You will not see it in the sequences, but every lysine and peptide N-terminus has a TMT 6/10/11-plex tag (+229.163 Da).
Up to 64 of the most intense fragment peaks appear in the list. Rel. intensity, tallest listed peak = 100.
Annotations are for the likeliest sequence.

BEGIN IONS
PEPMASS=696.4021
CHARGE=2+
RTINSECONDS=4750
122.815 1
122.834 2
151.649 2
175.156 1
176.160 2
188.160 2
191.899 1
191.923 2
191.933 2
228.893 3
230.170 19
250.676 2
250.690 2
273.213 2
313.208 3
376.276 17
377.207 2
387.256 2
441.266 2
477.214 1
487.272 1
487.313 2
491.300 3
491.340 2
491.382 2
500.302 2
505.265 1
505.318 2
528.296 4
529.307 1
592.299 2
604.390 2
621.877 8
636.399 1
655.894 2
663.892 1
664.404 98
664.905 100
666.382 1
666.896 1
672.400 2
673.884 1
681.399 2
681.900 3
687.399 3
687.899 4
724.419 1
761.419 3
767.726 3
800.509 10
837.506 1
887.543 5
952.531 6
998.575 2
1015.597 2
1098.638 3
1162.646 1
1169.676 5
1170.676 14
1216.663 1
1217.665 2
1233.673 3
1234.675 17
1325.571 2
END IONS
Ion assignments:
376.276  y1
491.300  y2
604.390  y3
800.509  y5
887.543  y6
1015.597  y7
377.207  b1
505.265  b2
592.299  b3
998.575  y7-17
441.266  b2-64
528.296  b3-64
724.419  b5-64
837.506  b6-64
952.531  b7-64
664.404  precursor-64^2+
687.399  precursor-18^2+
687.899  precursor-17^2+
230.170  intact tag
664.905  precursor-64^2+ isotope
Best hit: M(ox)QSPVIDK [90%]
PTMs: oxidation on M1 | Elemental formula: C55[13C]8H108N12[15N]2O18S | Theoretical neutral mass: 1390.7896 Da | Bond coverage: 6 of 7 | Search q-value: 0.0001 | From protein: Thioredoxin (trxA, A0A0E3CNT7) | Position in protein: 33-40 | Organism: Lacticaseibacillus rhamnosus | Precursor neutral mass: 1390.790 Da | Order not shown by the fragments: P4-V5

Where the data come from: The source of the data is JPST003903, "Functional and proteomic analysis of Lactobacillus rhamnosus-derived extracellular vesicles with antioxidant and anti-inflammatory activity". Sample organism: Lacticaseibacillus rhamnosus. Experimental condition: strain: BS-Pro-8 (KCTC 15876BP); material: bacterial vesicles (extracellular vesicles and cell-derived vesicles, pooled); method: TMT 6-plex, nano-LC C18, Orbitrap Exploris 480; tmt channels: extracellular vesicles and cell-derived vesicles. Proteins were subjected to digestion with trypsin. The fragmentation method was HCD.